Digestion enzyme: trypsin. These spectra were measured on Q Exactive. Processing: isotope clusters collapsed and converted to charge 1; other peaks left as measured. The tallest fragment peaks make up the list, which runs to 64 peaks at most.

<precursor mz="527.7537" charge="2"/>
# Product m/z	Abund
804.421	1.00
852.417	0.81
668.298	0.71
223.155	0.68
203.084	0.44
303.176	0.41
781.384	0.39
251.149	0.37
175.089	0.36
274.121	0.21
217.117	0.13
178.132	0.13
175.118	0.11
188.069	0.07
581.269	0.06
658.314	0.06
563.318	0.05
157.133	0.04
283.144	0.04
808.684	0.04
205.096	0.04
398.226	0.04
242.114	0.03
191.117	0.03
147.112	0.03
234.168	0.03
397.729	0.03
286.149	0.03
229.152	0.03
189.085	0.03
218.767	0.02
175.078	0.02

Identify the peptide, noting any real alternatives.
1. AMALSYDQR: 0.99

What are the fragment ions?
* 175.089 = a2
* 175.118 = y1
* 203.084 = b2
* 274.121 = b3
* 286.149 = y2-NH3
* 303.176 = y2
* 581.269 = y4
* 668.298 = y5
* 781.384 = y6
* 852.417 = y7

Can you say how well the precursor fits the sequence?
Calculation gives m/z 527.7529, hence an error of +1.4 ppm.